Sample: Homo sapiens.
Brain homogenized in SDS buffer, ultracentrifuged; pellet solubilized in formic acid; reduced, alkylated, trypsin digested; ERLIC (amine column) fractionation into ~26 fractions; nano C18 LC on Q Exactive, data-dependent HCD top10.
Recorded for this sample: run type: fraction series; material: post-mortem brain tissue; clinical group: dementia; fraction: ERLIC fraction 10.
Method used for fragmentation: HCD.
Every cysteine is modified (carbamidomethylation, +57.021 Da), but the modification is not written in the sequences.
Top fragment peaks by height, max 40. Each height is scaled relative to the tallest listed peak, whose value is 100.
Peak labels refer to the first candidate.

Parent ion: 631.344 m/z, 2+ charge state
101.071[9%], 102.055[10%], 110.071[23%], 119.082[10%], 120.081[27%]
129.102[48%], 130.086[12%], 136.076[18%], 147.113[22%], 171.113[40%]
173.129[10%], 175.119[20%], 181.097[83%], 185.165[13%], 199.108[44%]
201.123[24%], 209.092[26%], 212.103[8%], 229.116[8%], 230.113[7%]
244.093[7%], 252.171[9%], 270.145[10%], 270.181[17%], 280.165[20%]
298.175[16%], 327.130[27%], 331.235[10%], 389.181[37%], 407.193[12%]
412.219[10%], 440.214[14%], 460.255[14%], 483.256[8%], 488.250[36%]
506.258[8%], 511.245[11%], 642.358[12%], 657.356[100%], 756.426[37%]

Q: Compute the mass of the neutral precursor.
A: From (m/z − 1.00728) × 2 we get 1260.673 Da.

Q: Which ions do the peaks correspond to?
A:
ion	m/z
y1	147.113
y3	331.235
y7	657.356
y8	756.426
b2	209.092
b4	407.193
b5	506.258
y1-H2O	129.102
y1-NH3	130.086
y2-NH3	201.123
b4-H2O	389.181
b5-H2O	488.250
a2	181.097
PT-CO internal	171.113
PT internal	199.108
PGG internal	212.103
DL internal	229.116
PTV-H2O internal	280.165
PTV internal	298.175
PGGD internal	327.130
PGGDL internal	440.214
imm. Q	101.071

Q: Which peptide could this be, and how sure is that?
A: (-17.03)-QPPTVVPGGDLAK
Confidence: near certain, 99%
Not ruled out: none

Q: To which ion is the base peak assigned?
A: The ion observed at m/z 657.356 is y7. It represents the last 7 residues (PGGDLAK), charge 1+.